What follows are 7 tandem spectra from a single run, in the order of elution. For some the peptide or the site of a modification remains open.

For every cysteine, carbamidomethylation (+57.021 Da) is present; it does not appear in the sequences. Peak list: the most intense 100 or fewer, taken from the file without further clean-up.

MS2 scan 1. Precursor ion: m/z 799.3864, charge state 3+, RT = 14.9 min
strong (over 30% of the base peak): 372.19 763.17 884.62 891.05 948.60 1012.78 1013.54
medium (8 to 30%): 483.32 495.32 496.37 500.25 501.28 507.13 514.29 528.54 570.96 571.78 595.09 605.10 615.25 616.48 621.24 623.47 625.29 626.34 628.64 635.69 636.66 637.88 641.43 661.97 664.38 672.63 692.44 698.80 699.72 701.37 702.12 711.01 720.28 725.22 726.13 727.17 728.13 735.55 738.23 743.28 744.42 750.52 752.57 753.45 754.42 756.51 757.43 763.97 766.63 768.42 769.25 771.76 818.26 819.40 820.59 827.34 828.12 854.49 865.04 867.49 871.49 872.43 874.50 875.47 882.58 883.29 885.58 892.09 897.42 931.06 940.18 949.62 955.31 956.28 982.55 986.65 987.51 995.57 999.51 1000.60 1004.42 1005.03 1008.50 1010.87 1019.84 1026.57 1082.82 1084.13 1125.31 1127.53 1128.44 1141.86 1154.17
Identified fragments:
mz,ion
763.17,y12++
615.25,b5
743.28,b6 +Q
372.19,b6++
871.49,b7 +Q
999.51,b8 +Q
1127.53,b9 +Q
692.44,b11++ +QQ
756.51,b12++ +Q
884.62,b14++ +QQ
948.60,b15++ +Q
1000.60,b8 isotope
Top hit: TEQQQQQQQQQQQQQPQ[+0.9840]KK
Posterior probability: 25%
Alternative assignments: TEQQQQQQQQQQQQ[+0.9840]QPQKK (15%); TEQQQQQQQQQQQQQ[+0.9840]PQKK (10%); TEQQQQQQQQQQQ[+0.9840]QQPQKK (5%); none of these (45%)
The fragments leave the site open.

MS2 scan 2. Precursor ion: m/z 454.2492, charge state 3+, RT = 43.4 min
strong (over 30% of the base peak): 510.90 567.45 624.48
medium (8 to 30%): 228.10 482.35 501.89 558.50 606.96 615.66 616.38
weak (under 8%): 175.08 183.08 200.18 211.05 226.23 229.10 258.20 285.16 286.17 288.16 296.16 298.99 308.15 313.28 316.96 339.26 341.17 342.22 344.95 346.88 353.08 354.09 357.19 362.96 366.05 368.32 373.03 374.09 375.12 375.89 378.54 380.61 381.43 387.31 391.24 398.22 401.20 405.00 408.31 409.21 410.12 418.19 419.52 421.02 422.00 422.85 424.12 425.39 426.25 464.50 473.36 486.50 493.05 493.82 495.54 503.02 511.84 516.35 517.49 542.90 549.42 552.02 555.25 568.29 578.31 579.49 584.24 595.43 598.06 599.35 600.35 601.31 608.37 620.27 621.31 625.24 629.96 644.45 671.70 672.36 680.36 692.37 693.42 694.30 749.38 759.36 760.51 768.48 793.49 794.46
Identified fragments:
mz,ion
375.12,y7++
482.35,y9++ +TI
567.45,y11++ +IG
624.48,y12++ +N
228.10,b2 +IN
558.50,y11-H2O++
211.05,b2-NH3
501.89,b10-H2O++ or y10-H2O++
510.90,y10++ or b10++
615.66,y12-H2O++ or y12-NH3++
Top hit: INIGTIGHVDHGK
Posterior probability: 99%
Calculated mass: 1359.7259 Da
Precursor error: -0.1 ppm
Protein match: Elongation factor Tu (tuf, Q600B6)
Taxon: Mesomycoplasma hyopneumoniae

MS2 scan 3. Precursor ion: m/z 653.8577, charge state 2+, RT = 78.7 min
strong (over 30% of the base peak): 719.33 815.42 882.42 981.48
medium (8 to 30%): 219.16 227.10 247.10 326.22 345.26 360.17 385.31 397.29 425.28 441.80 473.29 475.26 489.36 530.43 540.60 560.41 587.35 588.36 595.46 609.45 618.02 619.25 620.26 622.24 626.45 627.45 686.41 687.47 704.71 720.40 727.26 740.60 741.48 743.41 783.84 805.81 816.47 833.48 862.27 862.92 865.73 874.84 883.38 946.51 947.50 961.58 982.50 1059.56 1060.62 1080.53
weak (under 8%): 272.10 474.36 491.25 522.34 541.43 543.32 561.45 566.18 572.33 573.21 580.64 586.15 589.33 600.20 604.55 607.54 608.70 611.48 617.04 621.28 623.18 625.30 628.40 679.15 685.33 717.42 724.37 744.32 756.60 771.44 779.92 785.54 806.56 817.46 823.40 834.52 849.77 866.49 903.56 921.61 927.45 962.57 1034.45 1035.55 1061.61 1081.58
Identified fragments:
mz,ion
345.26,y3 +GLR
572.33,y5 +VQ
686.41,y6 +N
815.42,y7 +E
946.51,y8 +M
1059.56,y9 +L
530.43,y9++
247.10,b2 +FV
360.17,b3 +L
491.25,b4 +M
833.48,b7 +ENV
961.58,b8 +Q
717.42,b6-NH3
219.16,a2
473.29,y4 or b4-H2O
687.47,y6 isotope
816.47,y7 isotope
834.52,b7 isotope
947.50,y8 isotope
1060.62,y9 isotope
Top hit: FVLMENVQGLR picked at isotope +1
Posterior probability: 99%
Calculated mass: 1304.6911 Da
Protein match: Cytosine-specific methyltransferase (mhp633, Q5ZZS4)
Taxon: Mesomycoplasma hyopneumoniae

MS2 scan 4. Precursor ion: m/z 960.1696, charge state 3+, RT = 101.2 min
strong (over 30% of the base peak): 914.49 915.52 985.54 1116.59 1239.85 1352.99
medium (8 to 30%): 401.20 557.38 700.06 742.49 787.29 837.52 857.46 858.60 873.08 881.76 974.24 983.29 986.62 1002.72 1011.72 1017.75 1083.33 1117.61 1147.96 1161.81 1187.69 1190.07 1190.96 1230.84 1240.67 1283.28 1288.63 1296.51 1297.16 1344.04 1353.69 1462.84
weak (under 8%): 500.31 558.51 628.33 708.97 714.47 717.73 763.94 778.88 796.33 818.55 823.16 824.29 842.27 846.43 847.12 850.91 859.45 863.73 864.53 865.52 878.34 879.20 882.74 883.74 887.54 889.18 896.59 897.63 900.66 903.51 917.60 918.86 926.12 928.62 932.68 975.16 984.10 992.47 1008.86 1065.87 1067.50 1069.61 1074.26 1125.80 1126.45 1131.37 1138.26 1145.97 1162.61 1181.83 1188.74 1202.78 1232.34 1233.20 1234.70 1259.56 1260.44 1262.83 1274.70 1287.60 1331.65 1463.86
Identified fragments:
mz,ion
401.20,y3 +LLR
500.31,y4 +V
557.38,y5 +G
628.33,y6 +A
742.49,y7 +N
857.46,y8 +D
914.49,y9 +G
985.54,y10 +A
1116.59,y11 +M
1187.69,y12 +A
1288.63,y13 +T
708.97,y14++ +Q
1017.75,y19++
1083.33,y20++ +M
1147.96,y21++ +E
1283.28,y24++ +TGI
714.47,b7
992.47,b9 +MF
1234.70,b11 +NK
1462.84,b13 +N[+0.9840]L
846.43,b15++ +QT
881.76,b16++ +A
983.29,b18++ +MA
1011.72,b19++ +G
1161.81,b22++ +DNA
1190.07,b23++ +G
1239.85,b24++ +V
1296.51,b25++ +L
1352.99,b26++ +L
700.06,y14-H2O++
1331.65,b12-H2O
837.52,b15-H2O++
873.08,b16-H2O++
1002.72,b19-H2O++
1230.84,b24-H2O++
858.60,y8 isotope
915.52,y9 isotope
986.62,y10 isotope
1117.61,y11 isotope
1188.74,y12 isotope
1463.86,b13 isotope
Top hit: TVITGIEMFNKN[+0.9840]LQTAMAGDNAGVLLR
Posterior probability: 80%
Alternative assignments: TVITGIEMFN[+0.9840]KNLQTAMAGDNAGVLLR (15%)
The fragments leave the site open.
Protein match: Elongation factor Tu (tuf, Q600B6)
Taxon: Mesomycoplasma hyopneumoniae

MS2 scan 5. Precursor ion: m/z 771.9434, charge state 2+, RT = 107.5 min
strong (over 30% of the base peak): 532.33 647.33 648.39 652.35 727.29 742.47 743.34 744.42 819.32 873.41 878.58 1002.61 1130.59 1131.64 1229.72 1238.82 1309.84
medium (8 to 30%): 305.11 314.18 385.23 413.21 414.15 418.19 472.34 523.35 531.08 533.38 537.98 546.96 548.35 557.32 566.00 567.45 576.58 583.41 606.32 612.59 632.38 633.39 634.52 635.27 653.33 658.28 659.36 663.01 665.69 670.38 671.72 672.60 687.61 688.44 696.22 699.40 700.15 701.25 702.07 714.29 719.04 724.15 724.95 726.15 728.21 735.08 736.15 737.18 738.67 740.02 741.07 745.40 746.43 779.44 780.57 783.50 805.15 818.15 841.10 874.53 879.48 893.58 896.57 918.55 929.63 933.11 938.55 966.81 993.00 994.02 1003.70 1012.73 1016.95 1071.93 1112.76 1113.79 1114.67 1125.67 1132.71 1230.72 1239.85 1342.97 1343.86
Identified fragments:
mz,ion
305.11,y3 +ASK
418.19,y4 +I
647.33,y6 +NN[+0.9840]
873.41,y8 +LI
1002.61,y9 +E
1130.59,y10 +Q
566.00,y10++
1229.72,y11 +V
314.18,b3 +TVL
413.21,b4 +V
670.38,b6 +QE
783.50,b7 +L
896.57,b8 +I
1125.67,b10 +NN[+0.9840]
1238.82,b11 +I
1309.84,b12 +A
523.35,b5-H2O
652.35,b6-H2O
878.58,b8-H2O
385.23,a4
648.39,y6 isotope
874.53,y8 isotope
1003.70,y9 isotope
1131.64,y10 isotope
1230.72,y11 isotope
1239.85,b11 isotope
Top hit: TVLVQELINN[+0.9840]IASK
Posterior probability: 55%
Alternative assignments: TVLVQELIN[+0.9840]NIASK (40%)
The fragments leave the site open.
Protein match: ATP synthase subunit beta (atpD, Q601Z5)
Taxon: Mesomycoplasma hyopneumoniae

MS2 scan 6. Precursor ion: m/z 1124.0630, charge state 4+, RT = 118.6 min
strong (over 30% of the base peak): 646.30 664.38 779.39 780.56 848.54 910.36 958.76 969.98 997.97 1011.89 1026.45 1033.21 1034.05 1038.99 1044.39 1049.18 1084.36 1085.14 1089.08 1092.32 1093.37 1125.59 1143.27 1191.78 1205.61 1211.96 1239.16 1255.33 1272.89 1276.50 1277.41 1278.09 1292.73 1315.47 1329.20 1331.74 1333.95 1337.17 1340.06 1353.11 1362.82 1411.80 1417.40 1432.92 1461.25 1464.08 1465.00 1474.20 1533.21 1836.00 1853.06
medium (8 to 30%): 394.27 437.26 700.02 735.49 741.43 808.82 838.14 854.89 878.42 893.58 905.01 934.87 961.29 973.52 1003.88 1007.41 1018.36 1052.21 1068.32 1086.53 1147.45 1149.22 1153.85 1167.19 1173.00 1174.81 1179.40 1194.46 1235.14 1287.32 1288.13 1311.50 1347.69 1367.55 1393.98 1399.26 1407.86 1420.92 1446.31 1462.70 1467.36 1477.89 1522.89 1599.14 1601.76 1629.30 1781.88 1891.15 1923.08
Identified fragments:
mz,ion
1191.78,y10
1362.82,y12 +GN
1477.89,y13 +N[+0.9840]
1836.00,y16 +PNF
1601.76,y28++
1068.32,y28+++
1239.16,y33+++
1353.11,y36+++ +NID
437.26,b4
664.38,b6 +NI
779.39,b7 +D
878.42,b8 +V
1420.92,b13
848.54,b15++ +QF
905.01,b16++ +I
997.97,b18++ +N[+0.9840]A
1173.00,b32+++
973.52,b9-H2O
646.30,b12++ or b6-H2O
Top hit: LGEHNIDVLEGNEQFIN[+0.9840]AAKIITHPNFN[+0.9840]GNTLDNDIM[+15.9949]LIK
Posterior probability: 20%
Alternative assignments: LGEHNIDVLEGNEQFINAAKIITHPNFN[+0.9840]GNTLDNDIM[+15.9949]LIK picked at isotope +1 (15%); LGEHNIDVLEGNEQFINAAKIITHPN[+0.9840]FN[+0.9840]GNTLDNDIM[+15.9949]LIK (10%); LGEHNIDVLEGN[+0.9840]EQFINAAKIITHPNFN[+0.9840]GNTLDNDIM[+15.9949]LIK (5%); none of these (50%)

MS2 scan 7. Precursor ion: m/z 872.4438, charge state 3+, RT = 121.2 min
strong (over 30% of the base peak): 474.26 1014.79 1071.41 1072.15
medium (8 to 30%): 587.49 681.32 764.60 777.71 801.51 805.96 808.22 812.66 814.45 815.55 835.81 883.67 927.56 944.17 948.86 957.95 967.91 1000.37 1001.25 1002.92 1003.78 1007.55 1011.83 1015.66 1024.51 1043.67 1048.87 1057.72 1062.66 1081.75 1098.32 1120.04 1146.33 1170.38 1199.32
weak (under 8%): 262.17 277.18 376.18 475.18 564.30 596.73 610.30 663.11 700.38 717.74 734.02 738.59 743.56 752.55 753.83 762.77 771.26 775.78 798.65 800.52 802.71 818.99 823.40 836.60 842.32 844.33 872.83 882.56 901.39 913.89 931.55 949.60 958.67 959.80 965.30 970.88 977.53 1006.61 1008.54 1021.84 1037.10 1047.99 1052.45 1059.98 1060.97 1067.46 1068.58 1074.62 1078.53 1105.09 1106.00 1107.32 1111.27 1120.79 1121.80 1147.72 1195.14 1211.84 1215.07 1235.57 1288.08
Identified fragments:
mz,ion
262.17,y2 +DK
474.26,y4 +PD
587.49,y5 +I
700.38,y6 +L
814.45,y7 +N
927.56,y8 +I
1074.62,y9 +F
967.91,y16++
1003.78,y17++ +A
1170.38,y20++ +VSF
277.18,b2 +FE
376.18,b3 +V
610.30,b5 +SF
681.32,b6 +A
958.67,b16++
1014.79,b17++ +L
1071.41,b18++ +I
1120.04,b19++ +P
1062.66,b18-H2O++
475.18,y4 isotope
815.55,y7 isotope
Top hit: FEVSFAPN[+0.9840]KPFFEFINLIPDDK
Posterior probability: 75%
Alternative assignments: FEVSFAPNKPFFEFINLIPDDK picked at isotope +1 (10%)
Deamidation and a 13C precursor both add about 1 Da.
Protein match: P146 adhesin like-protein, p97 paralog (p146, Q5ZZM3)
Taxon: Mesomycoplasma hyopneumoniae

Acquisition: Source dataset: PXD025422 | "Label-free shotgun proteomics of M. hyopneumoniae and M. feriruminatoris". The study covers Mesomycoplasma hyopneumoniae 232 and Mycoplasma feriruminatoris. Sample conditions: strain: 232; material: cells; medium: Hayflick medium without glucose with 0.5% sodium pyruvate; time: 48 h growth. Digestion: trypsin. The mass spectrometer used was LTQ Orbitrap Velos, with CID as the fragmentation method. MS2 resolution: low (0.5 m/z tolerance).